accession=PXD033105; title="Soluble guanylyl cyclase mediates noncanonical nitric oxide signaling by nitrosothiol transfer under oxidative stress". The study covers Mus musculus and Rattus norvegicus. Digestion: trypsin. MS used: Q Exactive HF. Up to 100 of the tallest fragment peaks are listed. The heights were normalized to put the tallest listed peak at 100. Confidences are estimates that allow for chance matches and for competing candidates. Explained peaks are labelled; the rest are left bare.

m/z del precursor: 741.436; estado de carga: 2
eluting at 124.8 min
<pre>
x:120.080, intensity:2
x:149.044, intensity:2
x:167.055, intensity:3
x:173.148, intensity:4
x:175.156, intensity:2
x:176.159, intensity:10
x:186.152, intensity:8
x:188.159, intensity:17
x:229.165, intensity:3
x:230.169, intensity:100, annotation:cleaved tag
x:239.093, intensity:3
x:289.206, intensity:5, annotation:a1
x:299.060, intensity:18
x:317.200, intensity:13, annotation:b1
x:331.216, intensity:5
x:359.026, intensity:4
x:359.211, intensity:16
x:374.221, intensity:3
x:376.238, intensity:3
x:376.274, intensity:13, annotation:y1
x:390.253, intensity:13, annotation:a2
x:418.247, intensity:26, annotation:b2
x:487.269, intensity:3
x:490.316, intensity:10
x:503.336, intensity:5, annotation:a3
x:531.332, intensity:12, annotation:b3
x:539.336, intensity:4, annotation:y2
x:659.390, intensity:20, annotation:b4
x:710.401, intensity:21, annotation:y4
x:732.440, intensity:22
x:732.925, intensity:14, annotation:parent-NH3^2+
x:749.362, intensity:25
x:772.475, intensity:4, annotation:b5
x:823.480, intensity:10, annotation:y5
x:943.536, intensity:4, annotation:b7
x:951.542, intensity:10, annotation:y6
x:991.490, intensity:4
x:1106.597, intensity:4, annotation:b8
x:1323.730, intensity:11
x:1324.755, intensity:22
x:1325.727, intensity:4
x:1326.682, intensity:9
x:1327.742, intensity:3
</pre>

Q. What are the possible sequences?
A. [TMT6plex]-STIQLGNYK[TMT6plex]
Chance of being right: 99%